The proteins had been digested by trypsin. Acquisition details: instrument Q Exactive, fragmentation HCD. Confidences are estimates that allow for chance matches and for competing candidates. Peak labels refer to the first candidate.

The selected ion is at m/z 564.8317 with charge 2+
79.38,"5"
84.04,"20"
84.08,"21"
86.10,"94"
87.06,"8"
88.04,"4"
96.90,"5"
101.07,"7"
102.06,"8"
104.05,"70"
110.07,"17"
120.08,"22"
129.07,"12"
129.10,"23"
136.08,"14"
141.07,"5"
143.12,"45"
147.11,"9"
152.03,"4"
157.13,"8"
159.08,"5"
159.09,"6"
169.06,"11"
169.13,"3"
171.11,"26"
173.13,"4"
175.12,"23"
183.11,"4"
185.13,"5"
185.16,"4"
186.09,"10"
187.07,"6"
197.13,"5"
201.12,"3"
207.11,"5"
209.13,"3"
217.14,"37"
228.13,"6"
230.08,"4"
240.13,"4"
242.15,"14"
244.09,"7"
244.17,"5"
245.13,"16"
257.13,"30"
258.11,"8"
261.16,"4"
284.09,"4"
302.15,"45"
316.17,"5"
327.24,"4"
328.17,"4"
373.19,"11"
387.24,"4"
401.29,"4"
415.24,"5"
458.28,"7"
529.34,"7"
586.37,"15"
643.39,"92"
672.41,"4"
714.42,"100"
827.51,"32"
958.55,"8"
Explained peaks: y1 +R at 175.12, y3 +LL at 401.29, y5 +GA at 529.34, y6 +G at 586.37, y7 +G at 643.39, y8 +A at 714.42, y9 +L at 827.51, y10 +M at 958.55, b2 +GI at 171.11, b3 +M at 302.15, b4 +L at 415.24, a2 at 143.12, a4 at 387.24, internal AG-CO at 101.07, internal AG at 129.07, internal LA-CO at 157.13, internal LA at 185.13, internal AGG at 186.09, internal IM-CO at 217.14, internal LAG at 242.15, internal IM at 245.13, internal MLA at 316.17, internal MLAG at 373.19, L/I immonium at 86.10, M immonium at 104.05
Shortlist: {"GIMLAGGGALLR": "99%"}
Modified residues: none | Chemical formula: C49H89N15O13S | Cleavages seen: 8 of 11 | Measured neutral mass: 1127.649 Da | Residues the ladder does not order: G1-I2, G8-A9